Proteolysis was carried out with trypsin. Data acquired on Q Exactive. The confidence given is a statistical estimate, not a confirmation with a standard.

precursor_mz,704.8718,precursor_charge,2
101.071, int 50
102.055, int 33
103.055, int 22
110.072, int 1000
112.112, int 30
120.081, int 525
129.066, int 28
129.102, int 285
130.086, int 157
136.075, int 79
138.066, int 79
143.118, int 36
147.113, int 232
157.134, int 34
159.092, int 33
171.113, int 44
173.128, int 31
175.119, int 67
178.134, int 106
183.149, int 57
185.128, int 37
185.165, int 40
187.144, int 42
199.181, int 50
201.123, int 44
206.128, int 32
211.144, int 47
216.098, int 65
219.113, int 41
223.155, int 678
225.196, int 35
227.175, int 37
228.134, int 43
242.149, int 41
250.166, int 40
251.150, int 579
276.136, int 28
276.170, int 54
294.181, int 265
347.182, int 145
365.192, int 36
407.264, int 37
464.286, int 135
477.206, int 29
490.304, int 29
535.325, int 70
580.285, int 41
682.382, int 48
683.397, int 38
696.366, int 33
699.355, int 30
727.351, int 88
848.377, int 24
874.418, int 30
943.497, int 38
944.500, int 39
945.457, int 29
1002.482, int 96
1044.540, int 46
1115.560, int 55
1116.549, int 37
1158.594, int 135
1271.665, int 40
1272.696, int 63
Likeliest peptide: HLNTNFFAGLFK - 99%
PTMs: none
Error: -0.6 ppm
Matched intensity: 81%
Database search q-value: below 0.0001
Residues whose order the peaks leave open: none
Interpreted peaks:
m/z 101.071: int AG-CO
m/z 110.072: immonium H
m/z 120.081: immonium F
m/z 129.066: int AG
m/z 129.102: y1-H2O
m/z 130.086: y1-NH3
m/z 143.118: int GL-CO
m/z 147.113: y1
m/z 171.113: int GL
m/z 216.098: int NT
m/z 219.113: int FA
m/z 223.155: a2
m/z 228.134: int LN
m/z 242.149: int AGL
m/z 251.150: b2
m/z 276.136: int FAG
m/z 276.170: y2-H2O
m/z 294.181: y2
m/z 347.182: b3-H2O
m/z 365.192: b3
m/z 407.264: y3
m/z 464.286: y4
m/z 477.206: int NTNF
m/z 535.325: y5
m/z 580.285: b5
m/z 699.355: a6
m/z 727.351: b6
m/z 874.418: b7
m/z 943.497: y8
m/z 944.500: y8 iso1
m/z 945.457: b8
m/z 1002.482: b9
m/z 1044.540: y9
m/z 1115.560: b10
m/z 1158.594: y10
m/z 1271.665: y11